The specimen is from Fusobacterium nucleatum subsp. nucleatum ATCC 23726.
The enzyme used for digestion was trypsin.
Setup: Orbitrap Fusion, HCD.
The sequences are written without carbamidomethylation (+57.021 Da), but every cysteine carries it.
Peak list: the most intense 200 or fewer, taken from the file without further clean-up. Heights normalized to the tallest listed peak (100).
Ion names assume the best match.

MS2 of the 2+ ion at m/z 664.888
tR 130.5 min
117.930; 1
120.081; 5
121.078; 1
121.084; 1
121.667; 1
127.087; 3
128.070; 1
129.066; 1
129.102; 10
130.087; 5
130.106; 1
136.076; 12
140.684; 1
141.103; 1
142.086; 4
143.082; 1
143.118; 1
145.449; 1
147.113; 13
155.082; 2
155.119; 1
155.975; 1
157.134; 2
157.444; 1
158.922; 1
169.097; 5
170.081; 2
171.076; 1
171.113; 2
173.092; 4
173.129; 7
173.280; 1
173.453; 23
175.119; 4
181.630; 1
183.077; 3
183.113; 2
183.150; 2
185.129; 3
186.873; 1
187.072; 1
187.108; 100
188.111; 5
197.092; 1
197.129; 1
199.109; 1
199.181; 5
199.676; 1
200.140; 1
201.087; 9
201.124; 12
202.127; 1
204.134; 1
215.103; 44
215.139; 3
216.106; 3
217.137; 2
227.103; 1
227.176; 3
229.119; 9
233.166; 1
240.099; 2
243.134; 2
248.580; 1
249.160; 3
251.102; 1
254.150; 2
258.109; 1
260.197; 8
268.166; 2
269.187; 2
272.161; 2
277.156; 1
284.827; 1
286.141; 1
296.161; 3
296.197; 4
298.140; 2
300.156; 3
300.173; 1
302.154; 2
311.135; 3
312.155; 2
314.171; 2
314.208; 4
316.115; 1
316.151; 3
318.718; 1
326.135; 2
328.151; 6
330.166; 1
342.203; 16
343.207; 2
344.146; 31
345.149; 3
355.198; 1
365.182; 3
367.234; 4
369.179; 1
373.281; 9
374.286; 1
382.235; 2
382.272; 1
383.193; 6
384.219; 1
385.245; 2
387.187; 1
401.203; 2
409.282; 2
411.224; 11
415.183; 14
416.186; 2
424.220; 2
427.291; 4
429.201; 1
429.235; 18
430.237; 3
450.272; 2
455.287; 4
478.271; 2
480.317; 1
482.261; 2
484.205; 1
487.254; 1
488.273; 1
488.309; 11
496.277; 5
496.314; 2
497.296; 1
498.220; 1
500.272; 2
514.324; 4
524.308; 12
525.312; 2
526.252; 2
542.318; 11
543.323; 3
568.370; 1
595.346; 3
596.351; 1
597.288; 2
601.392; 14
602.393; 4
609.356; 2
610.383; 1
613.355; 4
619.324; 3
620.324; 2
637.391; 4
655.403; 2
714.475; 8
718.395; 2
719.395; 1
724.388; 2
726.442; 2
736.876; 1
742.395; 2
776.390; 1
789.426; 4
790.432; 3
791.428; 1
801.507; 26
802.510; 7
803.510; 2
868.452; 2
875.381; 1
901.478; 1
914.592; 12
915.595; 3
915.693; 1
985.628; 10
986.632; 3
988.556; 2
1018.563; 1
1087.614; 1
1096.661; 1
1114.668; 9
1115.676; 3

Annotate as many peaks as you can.
187.108 -> a2; 215.103 -> b2; 344.146 -> b3; 801.507 -> y7; 429.235 -> int. SIID; 342.203 -> int. IID; 601.392 -> y5; 415.183 -> b4; 147.113 -> y1; 201.124 -> int. LS; 914.592 -> y8; 488.309 -> y4; 129.102 -> y1-H2O; 985.628 -> y9; 373.281 -> y3; 229.119 -> int. VE; 1114.668 -> y10; 201.087 -> int. EA; 260.197 -> y2; 714.475 -> y6; 802.510 -> y7 isotope; 173.129 -> int. LS-CO; 188.111 -> a2 isotope; 130.087 -> y1-NH3; 199.181 -> int. II-CO; 296.197 -> int. LSI-H2O; 427.291 -> int. LSII; 455.287 -> int. IIDL; 173.092 -> int. EA-CO; 314.208 -> int. LSI; 602.393 -> y5 isotope; 296.161 -> int. EAL-H2O; 300.156 -> int. VEA; 986.632 -> y9 isotope; 185.129 -> int. AL; 316.151 -> a3; 183.077 -> int. EA-H2O; 227.176 -> int. II; 915.595 -> y8 isotope; 216.106 -> b2 isotope; 345.149 -> b3 isotope; 430.237 -> int. SIID isotope; 1115.676 -> y10 isotope; 326.135 -> b3-H2O; 254.150 -> int. ALS-H2O; 343.207 -> int. IID isotope; 416.186 -> b4 isotope; 183.113 -> int. LS-H2O; 385.245 -> int. ALSI; 157.134 -> int. AL-CO; 272.161 -> int. ALS; 401.203 -> int. EALS; 314.171 -> int. EAL; 803.510 -> y7 2nd isotope; 597.288 -> b6-H2O; 202.127 -> int. LS isotope; 374.286 -> y3 isotope; 387.187 -> a4; 1096.661 -> y10-H2O; 130.106 -> y1-H2O isotope; 197.092 -> b2-H2O

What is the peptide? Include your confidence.
DVEALSIIDLIK, probability 99%

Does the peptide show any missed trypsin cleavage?
Missed cleavages: none.

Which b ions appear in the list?
b2, b3 and b4.

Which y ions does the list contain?
y1, y2, y3, y4, y5, y6, y7, y8, y9 and y10.